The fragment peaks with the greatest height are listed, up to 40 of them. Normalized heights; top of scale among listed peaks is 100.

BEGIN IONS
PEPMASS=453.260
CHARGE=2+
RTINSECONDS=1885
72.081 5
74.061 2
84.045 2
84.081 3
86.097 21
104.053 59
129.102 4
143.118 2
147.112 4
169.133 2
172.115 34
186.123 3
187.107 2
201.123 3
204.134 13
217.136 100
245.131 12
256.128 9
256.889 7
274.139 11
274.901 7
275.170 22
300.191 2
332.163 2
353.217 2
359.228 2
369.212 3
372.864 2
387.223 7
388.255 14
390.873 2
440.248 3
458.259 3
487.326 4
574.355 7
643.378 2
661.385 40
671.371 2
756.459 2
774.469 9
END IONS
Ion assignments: 217.136 a2; 104.053 imm. M; 661.385 y7; 275.170 y3; 86.097 imm. L/I; 388.255 y4; 204.134 y2; 245.131 b2; 274.139 internal SSV; 256.128 internal SSV-18; 774.469 y8; 387.223 internal LSSV; 574.355 y6; 72.081 imm. V; 129.102 y1-18; 147.112 y1; 487.326 y5; 186.123 y2-18; 84.081 imm. K-17; 201.123 internal LS; 756.459 y8-18; 300.191 internal SVL; 643.378 y7-18; 332.163 b3; 187.107 y2-17
Best candidate: MLSSVLAGK, near certain
PTMs: none
Molecular formula: C39H72N10O12S
Share of listed intensity explained: 83%
Backbone bonds with an ion: 8 of 8
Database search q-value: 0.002
Specificity: one end was not made by the enzyme

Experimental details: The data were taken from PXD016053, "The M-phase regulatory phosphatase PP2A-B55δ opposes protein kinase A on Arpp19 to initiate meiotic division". Organism of origin: Xenopus laevis. The proteins had been digested by trypsin. The instrument used was Q Exactive Plus.